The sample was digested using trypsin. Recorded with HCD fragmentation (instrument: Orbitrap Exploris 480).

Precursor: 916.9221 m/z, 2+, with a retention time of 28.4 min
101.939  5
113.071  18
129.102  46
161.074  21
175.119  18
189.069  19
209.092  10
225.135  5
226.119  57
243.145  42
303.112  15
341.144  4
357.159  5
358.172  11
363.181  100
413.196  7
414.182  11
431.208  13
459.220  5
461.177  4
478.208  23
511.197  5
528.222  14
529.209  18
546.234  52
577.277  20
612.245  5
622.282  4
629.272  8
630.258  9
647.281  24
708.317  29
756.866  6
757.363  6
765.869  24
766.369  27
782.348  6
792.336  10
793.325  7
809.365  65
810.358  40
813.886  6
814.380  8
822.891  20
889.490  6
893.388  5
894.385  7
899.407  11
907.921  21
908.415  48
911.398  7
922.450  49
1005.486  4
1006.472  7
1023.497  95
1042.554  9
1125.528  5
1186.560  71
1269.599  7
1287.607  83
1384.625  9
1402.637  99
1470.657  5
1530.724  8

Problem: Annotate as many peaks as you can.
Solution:
a2 161.074
y1 175.119
b2 189.069
internal NK 243.145
b3 303.112
internal NKD 358.172
y3 363.181
b4-H2O 413.196
b4-NH3 414.182
b4 431.208
internal NKDT 459.220
y4-NH3 461.177
y4 478.208
b5-H2O 528.222
b5-NH3 529.209
b5 546.234
y5 577.277
b6-H2O 629.272
b6-NH3 630.258
b6 647.281
y6 708.317
y13-H2O(2+) 756.866
y13-H2O(2+) isotope 757.363
y13(2+) 765.869
y13(2+) isotope 766.369
b7-H2O 792.336
b7-NH3 793.325
y7 809.365
y14-H2O(2+) 813.886
y14-NH3(2+) 814.380
y14(2+) 822.891
b8-H2O 893.388
p-H2O(2+) 907.921
p-NH3(2+) 908.415
b8 911.398
y8 922.450
y9-H2O 1005.486
b9-H2O 1006.472
y9 1023.497
b10 1125.528
y10 1186.560
y11-H2O 1269.599
y11 1287.607
y12-H2O 1384.625
y12 1402.637
b13 1470.657
y13 1530.724

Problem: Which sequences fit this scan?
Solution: GMNKDTYTLTMVDGMR
How sure: high
Runners-up: n/a

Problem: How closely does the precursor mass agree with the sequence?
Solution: Referenced to the computed m/z of 916.9206, the error is +1.6 ppm.

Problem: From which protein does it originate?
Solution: TonB-dependent receptor (Amuc_1684, B2UM58), residues 115 to 130.